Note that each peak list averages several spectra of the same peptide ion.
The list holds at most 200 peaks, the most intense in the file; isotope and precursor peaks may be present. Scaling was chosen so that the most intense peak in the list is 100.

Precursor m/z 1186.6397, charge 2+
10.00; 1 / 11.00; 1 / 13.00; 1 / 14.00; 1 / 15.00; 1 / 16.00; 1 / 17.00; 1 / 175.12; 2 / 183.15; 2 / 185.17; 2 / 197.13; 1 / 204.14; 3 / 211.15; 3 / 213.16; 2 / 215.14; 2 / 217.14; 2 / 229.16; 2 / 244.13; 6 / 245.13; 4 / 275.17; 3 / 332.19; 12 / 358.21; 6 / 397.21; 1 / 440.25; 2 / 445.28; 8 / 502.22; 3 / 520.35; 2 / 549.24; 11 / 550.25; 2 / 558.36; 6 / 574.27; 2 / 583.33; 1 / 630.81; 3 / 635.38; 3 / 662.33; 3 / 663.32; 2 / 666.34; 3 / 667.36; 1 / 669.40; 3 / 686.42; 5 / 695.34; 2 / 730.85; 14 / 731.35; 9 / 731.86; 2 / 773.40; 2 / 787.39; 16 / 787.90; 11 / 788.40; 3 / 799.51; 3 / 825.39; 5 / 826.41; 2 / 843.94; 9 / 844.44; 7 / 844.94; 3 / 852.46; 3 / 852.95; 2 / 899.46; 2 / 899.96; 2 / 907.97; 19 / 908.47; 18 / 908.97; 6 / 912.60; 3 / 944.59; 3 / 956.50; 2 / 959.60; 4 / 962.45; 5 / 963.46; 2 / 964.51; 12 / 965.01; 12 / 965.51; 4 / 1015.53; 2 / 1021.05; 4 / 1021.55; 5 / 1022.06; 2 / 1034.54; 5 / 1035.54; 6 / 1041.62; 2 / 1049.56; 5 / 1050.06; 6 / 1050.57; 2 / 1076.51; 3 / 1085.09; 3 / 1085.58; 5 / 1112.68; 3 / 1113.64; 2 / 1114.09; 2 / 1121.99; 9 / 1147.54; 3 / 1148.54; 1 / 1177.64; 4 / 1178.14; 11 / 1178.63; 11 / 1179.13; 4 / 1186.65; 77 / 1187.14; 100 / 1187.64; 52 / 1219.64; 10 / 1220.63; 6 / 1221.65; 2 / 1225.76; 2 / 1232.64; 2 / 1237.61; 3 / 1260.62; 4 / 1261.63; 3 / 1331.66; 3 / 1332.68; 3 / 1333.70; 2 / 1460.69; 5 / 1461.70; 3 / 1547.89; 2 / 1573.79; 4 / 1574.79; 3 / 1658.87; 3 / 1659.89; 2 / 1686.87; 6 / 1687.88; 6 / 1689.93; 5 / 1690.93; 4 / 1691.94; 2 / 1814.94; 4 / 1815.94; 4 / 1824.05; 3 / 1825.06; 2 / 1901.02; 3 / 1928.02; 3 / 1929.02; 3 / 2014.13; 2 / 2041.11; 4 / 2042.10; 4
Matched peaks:
204.14: y2
275.17: y3
332.19: y4
445.28: y5
549.24: b4
550.25: b4 iso1
558.36: y6
630.81: b10²⁺
662.33: b5
663.32: b5 iso1
666.34: b11²⁺
669.40: y7-NH3
686.42: y7
730.85: b12²⁺
731.35: b12²⁺ iso1
731.86: b12²⁺ iso2
787.39: b13²⁺
787.90: b13²⁺ iso1
788.40: b13²⁺ iso2
799.51: y8
825.39: b6
843.94: b14²⁺
844.44: b14²⁺ iso1
844.94: b14²⁺ iso2
899.46: b15-NH3²⁺
899.96: b15-NH3²⁺ iso1
907.97: b15²⁺
908.47: b15²⁺ iso1
908.97: b15²⁺ iso2
912.60: y9
962.45: b7
963.46: b7 iso1
964.51: b16²⁺
965.01: b16²⁺ iso1
965.51: b16²⁺ iso2
1021.05: b17²⁺
1021.55: b17²⁺ iso1
1022.06: b17²⁺ iso2
1049.56: b18²⁺
1050.06: b18²⁺ iso1
1050.57: b18²⁺ iso2
1076.51: b8
1085.09: b19²⁺
1085.58: b19²⁺ iso1
1112.68: y11
1147.54: b9
1148.54: b9 iso1
1177.64: precursor-H2O²⁺
1178.14: precursor-NH3²⁺
1178.63: precursor-NH3²⁺ iso1
1179.13: precursor-NH3²⁺ iso2
1186.65: precursor²⁺
1187.14: precursor²⁺ iso1
1187.64: precursor²⁺ iso2
1225.76: y12
1232.64: a10
1260.62: b10
1261.63: b10 iso1
1331.66: b11
1332.68: b11 iso1
1333.70: b11 iso2
1460.69: b12
1461.70: b12 iso1
1547.89: y15
1573.79: b13
1574.79: b13 iso1
1658.87: a14
1659.89: a14 iso1
1686.87: b14
1687.88: b14 iso1
1814.94: b15
1815.94: b15 iso1
1824.05: y17
1825.06: y17 iso1
1928.02: b16
1929.02: b16 iso1
2041.11: b17
2042.10: b17 iso1
Potential peptides:
- RNYDIYHNALAELIQLLGAGK (confidence 99%)
Modifications: none
Elemental formula: C107H170N30O31
Calculated monoisotopic mass: 2371.2648 Da
Share of listed intensity explained: 82%
Cleavages seen: 16 of 20
Protein match: Methyl-accepting chemotaxis protein I (tsr, P02942)

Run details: The sample was prepared from Escherichia coli. Frag. method: HCD.